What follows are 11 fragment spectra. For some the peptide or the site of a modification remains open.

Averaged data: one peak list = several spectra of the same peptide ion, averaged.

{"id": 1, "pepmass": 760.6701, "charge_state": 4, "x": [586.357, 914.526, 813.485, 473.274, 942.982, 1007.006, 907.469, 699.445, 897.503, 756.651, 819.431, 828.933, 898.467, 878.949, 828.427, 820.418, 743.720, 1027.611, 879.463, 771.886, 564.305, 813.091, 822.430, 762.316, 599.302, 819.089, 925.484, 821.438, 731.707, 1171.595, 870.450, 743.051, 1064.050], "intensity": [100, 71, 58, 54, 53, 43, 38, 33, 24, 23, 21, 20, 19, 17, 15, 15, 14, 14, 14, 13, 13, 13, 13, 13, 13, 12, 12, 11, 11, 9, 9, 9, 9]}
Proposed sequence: ELHALANALLEHETLTGAQITNILAQVR
Assignment confidence: 0.90
Lower-ranked matches: none close
Intensity explained: 78%
Labelled peaks: 473.27 -> y4, 564.31 -> b5, 586.36 -> y5, 699.45 -> y6, 743.05 -> b21(3+), 771.89 -> b14(2+), 813.49 -> y7, 819.43 -> b15-18(2+), 820.42 -> b8, 828.43 -> b15(2+), 828.93 -> b15(2+) iso1, 878.95 -> b16(2+), 879.46 -> b16(2+) iso1, 897.50 -> y8-17, 907.47 -> b17(2+), 914.53 -> y8, 942.98 -> b18(2+), 1007.01 -> b19(2+), 1027.61 -> y9

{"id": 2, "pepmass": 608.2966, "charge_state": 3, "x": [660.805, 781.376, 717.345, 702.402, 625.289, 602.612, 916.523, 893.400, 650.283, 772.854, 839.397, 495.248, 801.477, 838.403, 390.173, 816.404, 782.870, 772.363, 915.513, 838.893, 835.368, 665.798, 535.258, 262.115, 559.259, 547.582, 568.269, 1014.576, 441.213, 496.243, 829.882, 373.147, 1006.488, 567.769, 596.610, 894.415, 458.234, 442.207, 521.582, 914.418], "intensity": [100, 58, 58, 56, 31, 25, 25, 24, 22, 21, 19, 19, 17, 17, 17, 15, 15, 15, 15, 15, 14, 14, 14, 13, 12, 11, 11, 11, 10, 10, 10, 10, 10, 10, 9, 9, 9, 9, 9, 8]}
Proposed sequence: FNQIADQIDKDAGMTR
Assignment confidence: 0.99
Lower-ranked matches: none close
Intensity explained: 65%
Labelled peaks: 262.12 -> b2, 373.15 -> b3-17, 390.17 -> b3, 535.26 -> y5, 559.26 -> y10-17(2+), 567.77 -> y10(2+), 568.27 -> y10(2+) iso1, 602.61 -> precursor-17(3+), 625.29 -> y11(2+), 650.28 -> y6, 660.81 -> y12(2+), 717.35 -> y13(2+), 772.36 -> y14-18(2+), 772.85 -> y14-17(2+), 781.38 -> y14(2+), 829.88 -> y15-17(2+), 838.40 -> y15(2+), 838.89 -> y15(2+) iso1, 839.40 -> y15(2+) iso2, 893.40 -> y8, 894.42 -> y8 iso1, 1006.49 -> y9

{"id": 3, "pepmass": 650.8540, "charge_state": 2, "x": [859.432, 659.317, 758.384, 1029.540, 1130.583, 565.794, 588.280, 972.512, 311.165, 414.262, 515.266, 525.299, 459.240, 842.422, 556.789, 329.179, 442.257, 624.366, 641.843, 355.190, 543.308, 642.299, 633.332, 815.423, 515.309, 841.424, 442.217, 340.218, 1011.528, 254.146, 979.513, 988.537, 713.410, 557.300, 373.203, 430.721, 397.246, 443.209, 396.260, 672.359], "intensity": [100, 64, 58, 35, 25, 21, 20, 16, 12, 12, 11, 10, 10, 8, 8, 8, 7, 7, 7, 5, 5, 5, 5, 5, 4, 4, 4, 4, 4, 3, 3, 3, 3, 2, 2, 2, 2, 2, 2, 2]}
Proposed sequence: GLTGLTVAEHFR
Assignment confidence: 0.99
Lower-ranked matches: none close
Intensity explained: 92%
Labelled peaks: 254.15 -> b3-18, 311.17 -> b4-18, 329.18 -> b4, 373.20 -> int. TGLT, 414.26 -> a5, 442.22 -> y3-17, 442.26 -> b5, 459.24 -> y3, 515.27 -> y9(2+), 515.31 -> a6, 525.30 -> b6-18, 543.31 -> b6, 556.79 -> y10-18(2+), 557.30 -> y10-18(2+) iso1, 565.79 -> y10(2+), 588.28 -> y4, 624.37 -> b7-18, 641.84 -> precursor-18(2+), 642.30 -> y5-17, 659.32 -> y5, 713.41 -> b8, 758.38 -> y6, 841.42 -> y7-18, 859.43 -> y7, 972.51 -> y8, 979.51 -> b10, 1011.53 -> y9-18, 1029.54 -> y9, 1130.58 -> y10

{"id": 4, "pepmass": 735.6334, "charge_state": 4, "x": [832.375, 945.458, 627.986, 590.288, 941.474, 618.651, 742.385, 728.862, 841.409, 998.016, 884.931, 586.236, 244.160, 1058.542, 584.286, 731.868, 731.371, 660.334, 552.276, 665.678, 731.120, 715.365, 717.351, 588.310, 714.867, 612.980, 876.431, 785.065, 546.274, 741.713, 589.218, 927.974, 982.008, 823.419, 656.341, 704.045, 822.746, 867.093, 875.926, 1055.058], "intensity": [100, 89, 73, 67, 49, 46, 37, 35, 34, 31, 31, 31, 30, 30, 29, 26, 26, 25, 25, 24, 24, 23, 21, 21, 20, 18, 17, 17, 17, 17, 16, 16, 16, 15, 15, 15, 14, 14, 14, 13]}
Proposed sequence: EMDRPIVHLDLHPTNILLDENMVPK
Assignment confidence: 0.99
Lower-ranked matches: none close
Intensity explained: 72%
Labelled peaks: 244.16 -> y2, 546.27 -> b9(2+), 552.28 -> b14(3+), 588.31 -> y5, 590.29 -> b15(3+), 627.99 -> b16(3+), 660.33 -> b11(2+), 665.68 -> b17(3+), 717.35 -> y6, 728.86 -> b12(2+), 731.12 -> precursor-18(4+), 731.37 -> precursor-17(4+), 741.71 -> b19(3+), 742.39 -> y13(2+), 822.75 -> b21(3+), 832.38 -> y7, 841.41 -> b7, 875.93 -> b15-18(2+), 876.43 -> b15-18(2+) iso1, 884.93 -> b15(2+), 941.47 -> b16(2+), 945.46 -> y8, 998.02 -> b17(2+), 1058.54 -> y9

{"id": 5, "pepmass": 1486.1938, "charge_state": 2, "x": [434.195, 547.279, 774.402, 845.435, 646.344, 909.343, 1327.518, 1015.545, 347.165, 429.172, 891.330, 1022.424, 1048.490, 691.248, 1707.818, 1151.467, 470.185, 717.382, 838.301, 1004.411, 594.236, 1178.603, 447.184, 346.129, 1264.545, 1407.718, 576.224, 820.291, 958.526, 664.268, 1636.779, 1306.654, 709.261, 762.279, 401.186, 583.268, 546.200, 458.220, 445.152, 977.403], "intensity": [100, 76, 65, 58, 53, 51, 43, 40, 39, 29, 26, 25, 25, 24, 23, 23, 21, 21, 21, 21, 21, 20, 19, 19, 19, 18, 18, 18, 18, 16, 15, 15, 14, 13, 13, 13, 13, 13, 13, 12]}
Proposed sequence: EFSTEDEAIELANDTQYGLAGAVISGDR
Assignment confidence: 0.99
Lower-ranked matches: none close
Intensity explained: 79%
Labelled peaks: 347.17 -> y3, 434.20 -> y4, 445.15 -> int. EDEA, 447.18 -> b4-18, 547.28 -> y5, 576.22 -> b5-18, 594.24 -> b5, 646.34 -> y6, 691.25 -> b6-18, 709.26 -> b6, 717.38 -> y7, 774.40 -> y8, 820.29 -> b7-18, 838.30 -> b7, 845.44 -> y9, 891.33 -> b8-18, 909.34 -> b8, 958.53 -> y10, 1004.41 -> b9-18, 1015.55 -> y11, 1022.42 -> b9, 1151.47 -> b10, 1178.60 -> y12, 1264.55 -> b11, 1306.65 -> y13, 1407.72 -> y14, 1636.78 -> y16, 1707.82 -> y17

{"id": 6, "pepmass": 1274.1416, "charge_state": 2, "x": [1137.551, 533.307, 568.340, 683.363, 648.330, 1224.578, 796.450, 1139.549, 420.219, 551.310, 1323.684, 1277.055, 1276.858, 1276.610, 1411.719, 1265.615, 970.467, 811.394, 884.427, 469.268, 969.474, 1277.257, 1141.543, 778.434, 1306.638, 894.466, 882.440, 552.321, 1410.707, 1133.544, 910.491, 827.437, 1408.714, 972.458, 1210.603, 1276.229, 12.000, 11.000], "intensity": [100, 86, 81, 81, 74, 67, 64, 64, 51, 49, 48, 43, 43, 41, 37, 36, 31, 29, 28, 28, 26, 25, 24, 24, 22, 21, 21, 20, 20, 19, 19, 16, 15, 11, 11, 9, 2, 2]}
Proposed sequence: GLLNAVDLNNDALSPASAYDIC[Carbamidomethyl]IK
Assignment confidence: 0.99
Lower-ranked matches: none close
Intensity explained: 77%
Labelled peaks: 420.22 -> y3, 469.27 -> b5, 533.31 -> y4, 551.31 -> b6-17, 552.32 -> b6-17 iso1, 568.34 -> b6, 648.33 -> y5, 683.36 -> b7, 778.43 -> b8-18, 796.45 -> b8, 811.39 -> y6, 882.44 -> y7, 910.49 -> b9, 969.47 -> y8, 970.47 -> y8 iso1, 1137.55 -> y10, 1139.55 -> b11, 1210.60 -> b12, 1224.58 -> y11, 1265.62 -> precursor-17(2+), 1306.64 -> b13-17, 1323.68 -> b13, 1408.71 -> y13, 1410.71 -> b14

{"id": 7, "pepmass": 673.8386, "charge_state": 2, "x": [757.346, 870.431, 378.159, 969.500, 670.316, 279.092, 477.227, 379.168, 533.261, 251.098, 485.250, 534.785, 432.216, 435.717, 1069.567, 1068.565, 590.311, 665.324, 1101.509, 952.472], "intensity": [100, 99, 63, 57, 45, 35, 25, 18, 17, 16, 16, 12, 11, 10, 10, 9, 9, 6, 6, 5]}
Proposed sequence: DYVVISHTGEAR
Assignment confidence: 0.99
Lower-ranked matches: none close
Intensity explained: 100%
Labelled peaks: 251.10 -> a2, 279.09 -> b2, 378.16 -> b3, 379.17 -> b3 iso1, 432.22 -> y4, 435.72 -> y8(2+), 477.23 -> b4, 485.25 -> y9(2+), 533.26 -> y5, 534.79 -> y10(2+), 590.31 -> b5, 665.32 -> precursor-17(2+), 670.32 -> y6, 757.35 -> y7, 870.43 -> y8, 952.47 -> y9-17, 969.50 -> y9, 1068.57 -> y10, 1069.57 -> y10 iso1, 1101.51 -> b10

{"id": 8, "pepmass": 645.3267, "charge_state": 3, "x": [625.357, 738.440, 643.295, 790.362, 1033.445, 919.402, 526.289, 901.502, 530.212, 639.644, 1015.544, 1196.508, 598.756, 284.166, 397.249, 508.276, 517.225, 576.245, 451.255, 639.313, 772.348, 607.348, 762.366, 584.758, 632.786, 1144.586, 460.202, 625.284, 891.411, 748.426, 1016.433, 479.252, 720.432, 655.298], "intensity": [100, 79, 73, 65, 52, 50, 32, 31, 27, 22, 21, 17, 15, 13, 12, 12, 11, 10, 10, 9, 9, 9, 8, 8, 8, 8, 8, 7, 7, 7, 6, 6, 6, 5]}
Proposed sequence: EREDLFENYLVELHK
Assignment confidence: 0.99
Lower-ranked matches: none close
Intensity explained: 95%
Labelled peaks: 284.17 -> y2, 397.25 -> y3, 451.26 -> y7(2+), 460.20 -> b7(2+), 479.25 -> int. VELH, 508.28 -> y8(2+), 517.23 -> b8(2+), 526.29 -> y4, 530.21 -> b4, 598.76 -> b9(2+), 607.35 -> y5-18, 625.28 -> b5-18, 625.36 -> y5, 639.31 -> precursor-18(3+), 639.64 -> precursor-17(3+), 643.30 -> b5, 655.30 -> b10(2+), 720.43 -> y6-18, 738.44 -> y6, 762.37 -> a6, 772.35 -> b6-18, 790.36 -> b6, 891.41 -> a7, 901.50 -> y7, 919.40 -> b7, 1015.54 -> y8, 1033.45 -> b8, 1144.59 -> y9, 1196.51 -> b9

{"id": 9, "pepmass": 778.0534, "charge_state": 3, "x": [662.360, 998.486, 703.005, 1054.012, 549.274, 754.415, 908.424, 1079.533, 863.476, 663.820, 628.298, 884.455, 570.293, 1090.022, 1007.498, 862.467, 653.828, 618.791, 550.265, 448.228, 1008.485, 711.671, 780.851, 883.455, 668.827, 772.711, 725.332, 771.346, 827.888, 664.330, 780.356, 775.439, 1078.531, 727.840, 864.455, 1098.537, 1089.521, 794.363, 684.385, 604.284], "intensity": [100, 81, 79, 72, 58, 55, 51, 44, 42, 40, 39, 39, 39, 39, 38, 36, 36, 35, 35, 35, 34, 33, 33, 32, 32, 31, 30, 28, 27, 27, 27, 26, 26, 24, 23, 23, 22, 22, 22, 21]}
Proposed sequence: GPAPASDPDKADIVDEAITFFR
Assignment confidence: 0.90
Lower-ranked matches: none close
Intensity explained: 43%
Labelled peaks: 549.27 -> y9(2+), 570.29 -> y4, 703.01 -> y19(3+), 725.33 -> b15(2+), 754.42 -> y6, 780.85 -> b16-18(2+), 883.46 -> y7, 998.49 -> y8, 1007.50 -> b11, 1008.49 -> b11 iso1, 1054.01 -> y19(2+), 1079.53 -> b21(2+), 1089.52 -> y20(2+), 1090.02 -> y20(2+) iso1

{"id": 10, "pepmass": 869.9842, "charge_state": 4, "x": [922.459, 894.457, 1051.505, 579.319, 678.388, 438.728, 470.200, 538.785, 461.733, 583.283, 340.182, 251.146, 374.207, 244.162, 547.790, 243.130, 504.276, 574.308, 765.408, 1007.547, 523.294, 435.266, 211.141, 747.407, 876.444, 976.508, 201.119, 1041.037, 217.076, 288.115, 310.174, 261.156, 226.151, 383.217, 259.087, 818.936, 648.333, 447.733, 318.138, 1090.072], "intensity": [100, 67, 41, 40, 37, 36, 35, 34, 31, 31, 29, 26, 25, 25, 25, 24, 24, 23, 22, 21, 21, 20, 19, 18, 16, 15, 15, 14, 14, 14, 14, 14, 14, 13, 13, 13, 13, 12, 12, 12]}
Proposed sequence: FLPVKATSDLLLVQSDLYTLVDGFVIRNPSR
Assignment confidence: 0.60
Lower-ranked matches: other (confidence 0.40)
Labelled peaks: 261.16 -> b2, 523.29 -> y9(2+), 818.94 -> y14(2+), 976.51 -> y17(2+), 1007.55 -> y27(3+), 1090.07 -> y19(2+)

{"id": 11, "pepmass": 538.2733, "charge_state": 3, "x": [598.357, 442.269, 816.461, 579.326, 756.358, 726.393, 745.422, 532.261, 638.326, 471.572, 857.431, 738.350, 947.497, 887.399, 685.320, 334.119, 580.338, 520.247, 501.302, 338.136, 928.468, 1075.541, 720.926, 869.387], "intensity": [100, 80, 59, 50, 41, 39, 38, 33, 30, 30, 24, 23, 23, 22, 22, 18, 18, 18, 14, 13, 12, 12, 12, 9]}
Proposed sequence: EAHSLFAMFHGPIR
Assignment confidence: 0.99
Lower-ranked matches: none close
Intensity explained: 64%
Labelled peaks: 338.14 -> b3, 442.27 -> y4, 471.57 -> y12(3+), 520.25 -> b5-18, 532.26 -> precursor-18(3+), 579.33 -> y5, 580.34 -> y5 iso1, 638.33 -> y11(2+), 685.32 -> b6, 726.39 -> y6, 738.35 -> b7-18, 756.36 -> b7, 857.43 -> y7, 869.39 -> b8-18, 887.40 -> b8, 928.47 -> y8, 1075.54 -> y9

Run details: Sample: Zea mays. The experiment used CID for fragmentation.